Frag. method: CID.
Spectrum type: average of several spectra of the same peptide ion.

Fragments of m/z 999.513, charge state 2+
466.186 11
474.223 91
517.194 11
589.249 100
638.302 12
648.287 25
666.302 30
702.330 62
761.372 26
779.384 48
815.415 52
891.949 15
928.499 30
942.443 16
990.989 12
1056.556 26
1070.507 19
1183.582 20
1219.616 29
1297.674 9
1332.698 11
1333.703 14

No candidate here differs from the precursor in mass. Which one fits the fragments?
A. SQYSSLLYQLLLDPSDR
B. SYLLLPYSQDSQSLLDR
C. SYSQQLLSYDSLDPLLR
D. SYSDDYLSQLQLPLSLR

The answer is A.

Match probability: 0.99
Assignments: 466.19 -> b4 | 474.22 -> y4 | 589.25 -> y5 | 638.30 -> a6 | 648.29 -> b6-H2O | 666.30 -> b6 | 702.33 -> y6 | 761.37 -> b7-H2O | 779.38 -> b7 | 815.42 -> y7 | 891.95 -> y15²⁺ | 928.50 -> y8 | 942.44 -> b8 | 990.99 -> p-NH3²⁺ | 1056.56 -> y9 | 1070.51 -> b9 | 1183.58 -> b10 | 1219.62 -> y10 | 1332.70 -> y11 | 1333.70 -> y11 isotope